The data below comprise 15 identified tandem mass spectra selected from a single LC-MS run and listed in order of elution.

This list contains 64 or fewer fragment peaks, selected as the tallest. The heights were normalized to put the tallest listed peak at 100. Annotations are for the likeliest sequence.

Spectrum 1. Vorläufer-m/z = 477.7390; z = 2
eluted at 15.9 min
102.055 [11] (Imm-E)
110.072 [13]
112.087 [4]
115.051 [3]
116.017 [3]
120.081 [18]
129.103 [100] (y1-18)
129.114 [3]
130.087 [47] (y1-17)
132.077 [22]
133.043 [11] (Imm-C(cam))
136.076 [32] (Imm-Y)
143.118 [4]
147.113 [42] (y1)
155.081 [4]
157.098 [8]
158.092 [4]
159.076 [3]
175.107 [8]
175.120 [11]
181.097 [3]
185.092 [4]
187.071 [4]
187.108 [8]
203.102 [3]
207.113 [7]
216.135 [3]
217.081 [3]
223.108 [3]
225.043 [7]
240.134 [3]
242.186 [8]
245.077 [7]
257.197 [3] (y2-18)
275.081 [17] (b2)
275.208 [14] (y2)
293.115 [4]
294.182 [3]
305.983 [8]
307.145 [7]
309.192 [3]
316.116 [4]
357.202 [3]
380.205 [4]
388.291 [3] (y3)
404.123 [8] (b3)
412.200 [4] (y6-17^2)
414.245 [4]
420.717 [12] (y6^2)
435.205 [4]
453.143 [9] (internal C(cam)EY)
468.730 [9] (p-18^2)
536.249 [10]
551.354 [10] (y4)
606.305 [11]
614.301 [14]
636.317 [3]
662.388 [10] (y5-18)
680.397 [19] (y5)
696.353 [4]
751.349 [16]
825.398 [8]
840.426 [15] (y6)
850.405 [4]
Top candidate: NC(cam)EYLKK
Probability: 0.99
Molecular formula: C41H67N11O13S | Theoretical neutral mass: 953.4641 Da | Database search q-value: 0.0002 | Organism: Clostridioides difficile | Order not shown by the fragments: none

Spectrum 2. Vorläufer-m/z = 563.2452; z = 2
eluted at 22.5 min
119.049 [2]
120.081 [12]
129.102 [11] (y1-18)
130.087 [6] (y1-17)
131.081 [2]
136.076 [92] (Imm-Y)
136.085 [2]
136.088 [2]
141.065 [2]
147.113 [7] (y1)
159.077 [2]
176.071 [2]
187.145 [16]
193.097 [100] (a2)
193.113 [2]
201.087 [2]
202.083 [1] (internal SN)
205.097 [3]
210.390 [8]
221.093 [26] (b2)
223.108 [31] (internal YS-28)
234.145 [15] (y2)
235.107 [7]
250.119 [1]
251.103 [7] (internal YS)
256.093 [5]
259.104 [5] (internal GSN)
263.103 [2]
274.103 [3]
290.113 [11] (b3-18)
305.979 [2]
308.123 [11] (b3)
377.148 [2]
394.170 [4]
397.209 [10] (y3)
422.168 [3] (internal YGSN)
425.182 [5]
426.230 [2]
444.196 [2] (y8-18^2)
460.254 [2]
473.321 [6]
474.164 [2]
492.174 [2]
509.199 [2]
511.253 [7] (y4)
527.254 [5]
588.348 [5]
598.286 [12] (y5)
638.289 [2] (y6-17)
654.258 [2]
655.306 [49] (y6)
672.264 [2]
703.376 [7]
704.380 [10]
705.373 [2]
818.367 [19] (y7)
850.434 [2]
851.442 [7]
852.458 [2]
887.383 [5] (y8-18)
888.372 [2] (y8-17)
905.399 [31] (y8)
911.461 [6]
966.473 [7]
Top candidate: GYSYGSNYSK
Probability: 0.99
Molecular formula: C50H68N12O18 | Theoretical neutral mass: 1124.4775 Da | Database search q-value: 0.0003 | Organism: Clostridioides difficile | Order not shown by the fragments: G1-Y2
Apparently also in the isolation window: ASDFDDAVRK [z=2] - b2 159.077, b3 274.103, y4 473.321, y5 588.348, y6 703.376

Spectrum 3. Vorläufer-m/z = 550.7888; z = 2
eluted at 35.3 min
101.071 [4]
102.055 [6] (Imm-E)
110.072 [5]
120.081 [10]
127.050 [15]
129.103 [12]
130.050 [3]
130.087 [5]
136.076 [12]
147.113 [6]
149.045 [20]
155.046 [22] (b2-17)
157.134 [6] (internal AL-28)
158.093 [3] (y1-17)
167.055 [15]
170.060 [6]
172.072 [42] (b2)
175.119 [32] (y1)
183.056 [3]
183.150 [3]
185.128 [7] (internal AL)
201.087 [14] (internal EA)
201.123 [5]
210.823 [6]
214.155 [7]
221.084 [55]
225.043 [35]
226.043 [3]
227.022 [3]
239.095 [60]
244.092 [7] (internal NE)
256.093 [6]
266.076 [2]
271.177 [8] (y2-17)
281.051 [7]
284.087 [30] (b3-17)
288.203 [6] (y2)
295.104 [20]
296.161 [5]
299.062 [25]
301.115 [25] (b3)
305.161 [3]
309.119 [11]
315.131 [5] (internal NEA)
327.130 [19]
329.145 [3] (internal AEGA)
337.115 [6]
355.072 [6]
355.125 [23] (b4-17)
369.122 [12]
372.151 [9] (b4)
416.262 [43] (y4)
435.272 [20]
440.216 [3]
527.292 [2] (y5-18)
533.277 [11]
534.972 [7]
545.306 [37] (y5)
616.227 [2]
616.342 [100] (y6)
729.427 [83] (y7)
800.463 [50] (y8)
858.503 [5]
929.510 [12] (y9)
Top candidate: GNEALAEGAIR
Probability: 0.99
Molecular formula: C45H77N15O17 | Theoretical neutral mass: 1099.5622 Da | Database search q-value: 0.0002 | Organism: Clostridioides difficile | Order not shown by the fragments: G1-N2, G8-A9

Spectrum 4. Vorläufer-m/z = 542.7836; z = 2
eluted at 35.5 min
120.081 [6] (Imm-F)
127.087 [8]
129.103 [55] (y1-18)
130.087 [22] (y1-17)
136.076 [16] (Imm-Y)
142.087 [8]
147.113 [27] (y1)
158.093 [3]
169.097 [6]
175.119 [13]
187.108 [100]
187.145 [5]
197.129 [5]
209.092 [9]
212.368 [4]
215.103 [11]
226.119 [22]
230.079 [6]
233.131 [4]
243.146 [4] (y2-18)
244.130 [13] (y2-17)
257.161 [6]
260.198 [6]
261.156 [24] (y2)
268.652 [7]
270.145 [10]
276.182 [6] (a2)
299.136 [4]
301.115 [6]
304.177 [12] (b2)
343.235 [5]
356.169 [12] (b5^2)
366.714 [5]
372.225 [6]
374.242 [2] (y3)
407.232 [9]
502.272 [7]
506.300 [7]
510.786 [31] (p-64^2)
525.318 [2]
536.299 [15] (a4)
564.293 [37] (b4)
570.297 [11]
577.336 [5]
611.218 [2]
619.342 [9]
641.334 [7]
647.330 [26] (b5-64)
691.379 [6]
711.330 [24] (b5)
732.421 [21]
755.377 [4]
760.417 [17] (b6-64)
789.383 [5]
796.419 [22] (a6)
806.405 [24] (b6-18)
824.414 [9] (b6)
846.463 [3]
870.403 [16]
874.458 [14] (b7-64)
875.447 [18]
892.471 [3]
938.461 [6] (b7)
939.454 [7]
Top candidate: RFPYM(ox)INK
Probability: 0.99
Molecular formula: C50H77N13O12S | Theoretical neutral mass: 1083.5535 Da | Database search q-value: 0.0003 | Organism: Clostridioides difficile | Order not shown by the fragments: R1-F2, P3-Y4
Apparently also in the isolation window: DVDNAYM(ox)IK [z=2] - b2 215.103, y2 260.198, y3 407.232, y4 570.297, y5 641.334, y6 755.377, y7 870.403

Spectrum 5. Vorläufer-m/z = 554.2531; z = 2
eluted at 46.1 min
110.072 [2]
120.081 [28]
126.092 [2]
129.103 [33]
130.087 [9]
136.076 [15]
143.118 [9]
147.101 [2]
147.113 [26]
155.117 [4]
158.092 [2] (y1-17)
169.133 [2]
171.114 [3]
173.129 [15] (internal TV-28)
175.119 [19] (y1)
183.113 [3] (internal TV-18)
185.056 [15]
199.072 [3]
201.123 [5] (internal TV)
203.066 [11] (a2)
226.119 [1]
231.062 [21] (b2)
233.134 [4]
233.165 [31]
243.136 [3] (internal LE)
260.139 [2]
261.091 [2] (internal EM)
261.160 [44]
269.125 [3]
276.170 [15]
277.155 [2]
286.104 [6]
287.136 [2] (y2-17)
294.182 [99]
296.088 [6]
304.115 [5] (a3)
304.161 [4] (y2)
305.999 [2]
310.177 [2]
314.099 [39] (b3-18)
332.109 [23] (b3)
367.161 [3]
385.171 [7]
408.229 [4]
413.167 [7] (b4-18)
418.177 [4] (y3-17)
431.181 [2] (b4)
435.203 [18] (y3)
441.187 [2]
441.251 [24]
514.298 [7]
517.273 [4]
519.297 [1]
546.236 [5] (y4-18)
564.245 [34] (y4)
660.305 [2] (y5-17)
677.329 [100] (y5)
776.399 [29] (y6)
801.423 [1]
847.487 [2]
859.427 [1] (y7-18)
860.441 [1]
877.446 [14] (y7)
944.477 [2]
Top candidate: DDTVLEMER
Probability: 0.99
Molecular formula: C44H74N12O19S | Theoretical neutral mass: 1106.4914 Da | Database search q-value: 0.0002 | Organism: Clostridioides difficile | Order not shown by the fragments: none

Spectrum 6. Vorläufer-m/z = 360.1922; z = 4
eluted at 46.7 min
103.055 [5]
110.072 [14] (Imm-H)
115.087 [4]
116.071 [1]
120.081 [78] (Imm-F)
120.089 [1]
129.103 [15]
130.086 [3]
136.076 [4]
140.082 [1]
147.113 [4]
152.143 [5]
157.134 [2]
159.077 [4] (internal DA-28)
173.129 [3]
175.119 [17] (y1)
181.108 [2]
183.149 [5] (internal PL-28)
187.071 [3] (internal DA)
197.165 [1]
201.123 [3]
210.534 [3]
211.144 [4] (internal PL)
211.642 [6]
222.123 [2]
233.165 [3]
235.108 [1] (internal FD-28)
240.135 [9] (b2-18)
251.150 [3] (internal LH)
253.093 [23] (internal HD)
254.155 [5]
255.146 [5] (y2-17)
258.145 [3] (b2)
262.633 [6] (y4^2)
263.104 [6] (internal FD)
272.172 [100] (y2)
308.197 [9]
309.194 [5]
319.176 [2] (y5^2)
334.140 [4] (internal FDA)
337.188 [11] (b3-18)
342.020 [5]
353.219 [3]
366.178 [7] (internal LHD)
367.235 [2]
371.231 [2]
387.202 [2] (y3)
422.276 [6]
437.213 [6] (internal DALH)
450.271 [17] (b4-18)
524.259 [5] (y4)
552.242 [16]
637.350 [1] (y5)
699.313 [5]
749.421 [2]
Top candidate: EKPLFDALHDPR
Probability: 0.99
Molecular formula: C65H100N18O19 | Theoretical neutral mass: 1436.7412 Da | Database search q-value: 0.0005 | Organism: Clostridioides difficile | Order not shown by the fragments: E1-K2, P3-A7

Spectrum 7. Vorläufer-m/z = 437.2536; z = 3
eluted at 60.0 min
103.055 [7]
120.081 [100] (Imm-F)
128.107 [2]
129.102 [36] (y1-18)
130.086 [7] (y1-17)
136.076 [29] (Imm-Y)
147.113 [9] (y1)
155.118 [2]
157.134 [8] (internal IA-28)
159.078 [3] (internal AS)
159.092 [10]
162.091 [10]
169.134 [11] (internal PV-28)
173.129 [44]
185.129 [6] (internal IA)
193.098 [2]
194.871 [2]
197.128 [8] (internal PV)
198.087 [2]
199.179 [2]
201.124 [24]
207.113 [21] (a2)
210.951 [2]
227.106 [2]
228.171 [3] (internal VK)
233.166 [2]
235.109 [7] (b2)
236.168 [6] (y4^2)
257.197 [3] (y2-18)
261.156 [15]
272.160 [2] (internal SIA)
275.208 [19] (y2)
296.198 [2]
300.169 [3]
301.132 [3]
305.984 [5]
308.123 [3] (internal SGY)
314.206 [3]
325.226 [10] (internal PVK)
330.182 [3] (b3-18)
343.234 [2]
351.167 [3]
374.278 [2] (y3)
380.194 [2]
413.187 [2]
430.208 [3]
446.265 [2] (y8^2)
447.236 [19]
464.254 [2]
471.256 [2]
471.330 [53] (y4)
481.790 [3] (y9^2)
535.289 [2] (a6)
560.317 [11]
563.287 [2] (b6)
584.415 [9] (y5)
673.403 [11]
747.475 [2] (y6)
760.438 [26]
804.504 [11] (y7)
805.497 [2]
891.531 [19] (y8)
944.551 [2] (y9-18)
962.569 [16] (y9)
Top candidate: FSIASGYLPVKK
Probability: 0.99
Molecular formula: C63H100N14O16 | Theoretical neutral mass: 1308.7442 Da | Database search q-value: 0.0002 | Organism: Clostridioides difficile | Order not shown by the fragments: F1-S2
Apparently also in the isolation window: ISIIWNK [z=2] - b2 201.124, y2 261.156, b3 314.206, y3 447.236, y4 560.317, y5 673.403, y6 760.438

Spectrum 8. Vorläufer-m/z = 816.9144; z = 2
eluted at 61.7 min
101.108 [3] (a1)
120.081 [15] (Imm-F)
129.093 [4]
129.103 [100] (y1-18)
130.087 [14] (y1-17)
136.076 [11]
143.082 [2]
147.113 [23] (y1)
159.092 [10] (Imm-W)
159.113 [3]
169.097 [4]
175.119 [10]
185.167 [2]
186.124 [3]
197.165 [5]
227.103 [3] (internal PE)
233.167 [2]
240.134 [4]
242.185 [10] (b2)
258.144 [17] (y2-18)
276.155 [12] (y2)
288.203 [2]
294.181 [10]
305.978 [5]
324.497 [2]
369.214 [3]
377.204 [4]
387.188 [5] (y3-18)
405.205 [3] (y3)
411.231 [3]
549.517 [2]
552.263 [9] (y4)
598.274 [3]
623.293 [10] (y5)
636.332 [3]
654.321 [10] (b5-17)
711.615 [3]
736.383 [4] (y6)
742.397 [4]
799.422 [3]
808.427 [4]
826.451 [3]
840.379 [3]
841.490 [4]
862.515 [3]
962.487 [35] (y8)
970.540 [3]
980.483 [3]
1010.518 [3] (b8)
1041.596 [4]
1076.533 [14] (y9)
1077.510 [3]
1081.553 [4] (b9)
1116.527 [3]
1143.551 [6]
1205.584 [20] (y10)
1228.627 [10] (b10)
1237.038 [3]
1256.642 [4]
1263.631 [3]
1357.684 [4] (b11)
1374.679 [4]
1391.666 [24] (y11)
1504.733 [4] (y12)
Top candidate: KIWENPELAFEEK
Probability: 0.99
Molecular formula: C76H113N17O23 | Theoretical neutral mass: 1631.8195 Da | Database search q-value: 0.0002 | Organism: Clostridioides difficile | Order not shown by the fragments: P6-E7

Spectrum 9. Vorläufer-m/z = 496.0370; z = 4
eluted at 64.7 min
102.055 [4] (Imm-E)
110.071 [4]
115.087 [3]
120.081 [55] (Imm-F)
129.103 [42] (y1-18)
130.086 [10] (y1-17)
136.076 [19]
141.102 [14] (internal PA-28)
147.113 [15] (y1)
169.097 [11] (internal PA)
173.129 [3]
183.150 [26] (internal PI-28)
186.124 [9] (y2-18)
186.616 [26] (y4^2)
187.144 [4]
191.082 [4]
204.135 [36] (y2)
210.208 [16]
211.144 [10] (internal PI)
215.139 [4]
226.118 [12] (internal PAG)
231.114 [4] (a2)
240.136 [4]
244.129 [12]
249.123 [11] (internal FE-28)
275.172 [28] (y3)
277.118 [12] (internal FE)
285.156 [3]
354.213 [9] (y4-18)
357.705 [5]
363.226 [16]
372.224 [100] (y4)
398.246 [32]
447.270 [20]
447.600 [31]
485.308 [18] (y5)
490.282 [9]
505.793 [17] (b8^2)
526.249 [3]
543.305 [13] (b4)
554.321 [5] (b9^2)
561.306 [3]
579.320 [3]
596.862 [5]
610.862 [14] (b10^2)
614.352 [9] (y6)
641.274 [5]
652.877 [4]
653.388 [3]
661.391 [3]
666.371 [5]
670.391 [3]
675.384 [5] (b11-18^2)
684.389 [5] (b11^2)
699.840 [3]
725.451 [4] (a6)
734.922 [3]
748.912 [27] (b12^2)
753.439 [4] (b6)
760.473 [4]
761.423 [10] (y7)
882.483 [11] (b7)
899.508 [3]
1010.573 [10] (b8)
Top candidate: (pyro)-QFRKPIEKPIFEIPAGK
Probability: 0.99
Molecular formula: C95H149N23O23 | Theoretical neutral mass: 1980.1197 Da | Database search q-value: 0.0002 | Organism: Clostridioides difficile | Order not shown by the fragments: Q1-K4, P5-I6

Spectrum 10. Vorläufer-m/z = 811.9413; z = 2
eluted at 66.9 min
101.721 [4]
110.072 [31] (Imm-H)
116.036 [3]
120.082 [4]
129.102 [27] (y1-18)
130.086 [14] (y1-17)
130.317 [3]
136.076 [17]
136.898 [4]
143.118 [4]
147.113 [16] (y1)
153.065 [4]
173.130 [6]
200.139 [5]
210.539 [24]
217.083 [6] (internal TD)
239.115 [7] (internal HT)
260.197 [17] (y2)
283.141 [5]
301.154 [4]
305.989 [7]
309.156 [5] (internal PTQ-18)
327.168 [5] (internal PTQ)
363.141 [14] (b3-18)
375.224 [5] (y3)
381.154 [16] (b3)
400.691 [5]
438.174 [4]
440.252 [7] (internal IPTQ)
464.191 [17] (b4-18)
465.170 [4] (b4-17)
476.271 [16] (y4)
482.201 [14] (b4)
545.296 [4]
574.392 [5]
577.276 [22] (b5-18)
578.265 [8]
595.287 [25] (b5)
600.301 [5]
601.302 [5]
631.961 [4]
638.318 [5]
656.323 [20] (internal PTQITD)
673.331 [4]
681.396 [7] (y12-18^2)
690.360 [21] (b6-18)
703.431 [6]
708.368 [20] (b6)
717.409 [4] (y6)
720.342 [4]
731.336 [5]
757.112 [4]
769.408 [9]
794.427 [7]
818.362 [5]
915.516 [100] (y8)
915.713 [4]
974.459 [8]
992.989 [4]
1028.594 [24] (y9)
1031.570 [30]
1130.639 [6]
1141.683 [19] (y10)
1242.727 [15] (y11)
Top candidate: ENHTLIPTQITDLK
Probability: 0.99
Molecular formula: C71H119N19O24 | Theoretical neutral mass: 1621.8675 Da | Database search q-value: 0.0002 | Organism: Clostridioides difficile | Order not shown by the fragments: E1-H3, P7-T8, Q9-I10

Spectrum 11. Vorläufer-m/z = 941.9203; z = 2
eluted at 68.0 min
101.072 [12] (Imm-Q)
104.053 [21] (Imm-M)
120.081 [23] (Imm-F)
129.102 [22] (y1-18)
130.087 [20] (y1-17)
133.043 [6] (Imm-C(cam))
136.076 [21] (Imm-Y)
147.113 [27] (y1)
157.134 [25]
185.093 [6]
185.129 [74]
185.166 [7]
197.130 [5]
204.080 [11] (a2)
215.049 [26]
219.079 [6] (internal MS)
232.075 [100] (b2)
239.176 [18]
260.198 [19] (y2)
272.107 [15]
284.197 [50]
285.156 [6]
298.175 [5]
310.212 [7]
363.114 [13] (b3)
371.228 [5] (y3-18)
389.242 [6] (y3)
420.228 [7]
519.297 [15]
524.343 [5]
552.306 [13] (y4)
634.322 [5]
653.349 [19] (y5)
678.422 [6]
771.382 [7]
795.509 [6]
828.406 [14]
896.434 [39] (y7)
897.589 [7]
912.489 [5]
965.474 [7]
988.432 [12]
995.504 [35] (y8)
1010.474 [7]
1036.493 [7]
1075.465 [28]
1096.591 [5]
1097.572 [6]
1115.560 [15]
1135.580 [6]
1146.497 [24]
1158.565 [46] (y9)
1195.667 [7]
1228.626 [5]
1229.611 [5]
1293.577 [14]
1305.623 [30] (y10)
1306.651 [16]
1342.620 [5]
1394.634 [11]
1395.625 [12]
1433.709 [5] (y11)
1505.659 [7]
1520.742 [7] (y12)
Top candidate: AC(cam)MSQFYVNETYEIK
Probability: 0.99
Molecular formula: C83H123N19O27S2 | Theoretical neutral mass: 1881.8277 Da | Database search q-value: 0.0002 | Organism: Clostridioides difficile | Order not shown by the fragments: A1-C2, N9-E10

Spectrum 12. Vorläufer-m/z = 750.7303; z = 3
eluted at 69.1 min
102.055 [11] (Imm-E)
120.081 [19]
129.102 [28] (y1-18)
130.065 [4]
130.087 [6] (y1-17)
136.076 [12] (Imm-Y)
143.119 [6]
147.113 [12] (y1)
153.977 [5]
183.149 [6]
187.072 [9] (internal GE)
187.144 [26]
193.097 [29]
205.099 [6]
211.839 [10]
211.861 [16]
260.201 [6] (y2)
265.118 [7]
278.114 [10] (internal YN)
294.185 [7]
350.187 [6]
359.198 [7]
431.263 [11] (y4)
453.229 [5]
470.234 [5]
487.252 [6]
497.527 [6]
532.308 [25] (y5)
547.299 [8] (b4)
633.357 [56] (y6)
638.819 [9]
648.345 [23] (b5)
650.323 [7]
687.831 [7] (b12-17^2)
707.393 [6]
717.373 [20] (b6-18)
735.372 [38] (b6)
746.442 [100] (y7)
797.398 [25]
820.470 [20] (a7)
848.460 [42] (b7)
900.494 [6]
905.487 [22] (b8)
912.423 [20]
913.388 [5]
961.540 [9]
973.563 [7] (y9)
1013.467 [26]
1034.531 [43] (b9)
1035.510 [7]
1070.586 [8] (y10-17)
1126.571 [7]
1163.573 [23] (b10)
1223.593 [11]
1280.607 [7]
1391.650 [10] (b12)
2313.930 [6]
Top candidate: RYNLTSLGEENNILTTGNLK
Probability: 0.99
Molecular formula: C96H160N28O34 | Theoretical neutral mass: 2249.1652 Da | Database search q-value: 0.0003 | Organism: Clostridioides difficile | Order not shown by the fragments: R1-L4, G17-N18

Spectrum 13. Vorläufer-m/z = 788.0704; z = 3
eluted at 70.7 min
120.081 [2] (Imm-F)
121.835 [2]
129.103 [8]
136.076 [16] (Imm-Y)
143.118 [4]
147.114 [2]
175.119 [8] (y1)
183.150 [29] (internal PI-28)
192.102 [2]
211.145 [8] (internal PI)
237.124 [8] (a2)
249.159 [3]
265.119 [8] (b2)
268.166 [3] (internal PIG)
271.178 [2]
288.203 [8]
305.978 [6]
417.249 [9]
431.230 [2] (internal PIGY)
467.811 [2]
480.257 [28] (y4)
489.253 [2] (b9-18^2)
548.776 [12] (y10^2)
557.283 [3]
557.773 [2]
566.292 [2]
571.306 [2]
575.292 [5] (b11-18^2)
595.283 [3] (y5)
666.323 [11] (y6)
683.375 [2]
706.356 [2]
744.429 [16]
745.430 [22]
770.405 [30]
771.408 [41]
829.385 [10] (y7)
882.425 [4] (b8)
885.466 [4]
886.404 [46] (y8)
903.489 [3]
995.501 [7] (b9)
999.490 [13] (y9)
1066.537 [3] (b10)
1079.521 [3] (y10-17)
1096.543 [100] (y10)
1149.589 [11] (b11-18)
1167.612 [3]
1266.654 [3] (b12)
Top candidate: YTTTGKETIATVPIGYADGFTR
Probability: 0.99
Molecular formula: C106H164N26O35 | Theoretical neutral mass: 2361.1852 Da | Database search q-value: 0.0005 | Organism: Clostridioides difficile | Order not shown by the fragments: Y1-T2, T3-T8, T11-V12, G19-T21

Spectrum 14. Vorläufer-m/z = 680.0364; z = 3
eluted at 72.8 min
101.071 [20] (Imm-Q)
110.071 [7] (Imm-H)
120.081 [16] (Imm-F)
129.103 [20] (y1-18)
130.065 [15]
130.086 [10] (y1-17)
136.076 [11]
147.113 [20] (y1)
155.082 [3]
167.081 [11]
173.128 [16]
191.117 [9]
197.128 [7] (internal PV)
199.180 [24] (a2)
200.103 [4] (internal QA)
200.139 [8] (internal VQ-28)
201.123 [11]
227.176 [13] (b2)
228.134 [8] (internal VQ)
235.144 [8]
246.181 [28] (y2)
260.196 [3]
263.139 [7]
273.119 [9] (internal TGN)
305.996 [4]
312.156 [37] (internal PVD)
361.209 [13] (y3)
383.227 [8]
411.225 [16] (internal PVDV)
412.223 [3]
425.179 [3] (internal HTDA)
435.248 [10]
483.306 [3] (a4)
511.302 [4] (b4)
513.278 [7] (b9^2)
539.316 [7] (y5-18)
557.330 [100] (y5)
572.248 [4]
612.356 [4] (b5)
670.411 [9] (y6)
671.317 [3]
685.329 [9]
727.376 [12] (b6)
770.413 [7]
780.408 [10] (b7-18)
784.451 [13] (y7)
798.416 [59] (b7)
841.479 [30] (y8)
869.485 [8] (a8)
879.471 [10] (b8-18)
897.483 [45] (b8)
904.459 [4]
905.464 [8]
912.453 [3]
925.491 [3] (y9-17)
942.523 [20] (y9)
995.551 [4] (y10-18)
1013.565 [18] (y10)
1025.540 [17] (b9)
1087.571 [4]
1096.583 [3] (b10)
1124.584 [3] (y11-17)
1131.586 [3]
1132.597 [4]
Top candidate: ILFHTDAVQATGNIPVDVK
Probability: 0.99
Molecular formula: C92H148N24O28 | Theoretical neutral mass: 2037.0895 Da | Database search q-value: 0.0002 | Organism: Clostridioides difficile | Order not shown by the fragments: F3-H4, P15-V16

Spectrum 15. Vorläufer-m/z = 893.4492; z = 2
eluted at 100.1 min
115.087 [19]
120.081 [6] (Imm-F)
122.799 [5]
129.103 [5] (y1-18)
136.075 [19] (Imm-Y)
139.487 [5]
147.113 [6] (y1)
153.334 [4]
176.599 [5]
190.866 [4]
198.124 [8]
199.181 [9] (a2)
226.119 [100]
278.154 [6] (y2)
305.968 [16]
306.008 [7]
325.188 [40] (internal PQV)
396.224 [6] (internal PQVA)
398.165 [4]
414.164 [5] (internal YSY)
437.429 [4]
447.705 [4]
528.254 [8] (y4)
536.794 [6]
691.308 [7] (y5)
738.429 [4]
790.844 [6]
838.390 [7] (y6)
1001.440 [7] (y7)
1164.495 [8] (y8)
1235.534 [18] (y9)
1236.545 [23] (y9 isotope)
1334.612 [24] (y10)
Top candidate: LLPQVAYYFYSYMK
Probability: 0.99
Molecular formula: C89H124N16O21S | Theoretical neutral mass: 1784.8848 Da | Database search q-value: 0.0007 | Organism: Clostridioides difficile | Order not shown by the fragments: L1-Q4, S11-Y12

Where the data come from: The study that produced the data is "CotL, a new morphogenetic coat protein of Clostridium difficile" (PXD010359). Sample from Clostridioides difficile 630. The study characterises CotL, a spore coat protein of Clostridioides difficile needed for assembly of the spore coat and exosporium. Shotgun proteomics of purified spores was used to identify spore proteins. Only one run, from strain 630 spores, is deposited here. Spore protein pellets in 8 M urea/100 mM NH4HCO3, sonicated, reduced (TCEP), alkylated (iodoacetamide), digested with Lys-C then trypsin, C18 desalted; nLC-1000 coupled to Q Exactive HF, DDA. Sample conditions: strain: 630; material: spores; extract: total spore proteins, urea 8 M. Digestion enzyme: trypsin. MS/MS on Q Exactive HF, fragmentation by HCD.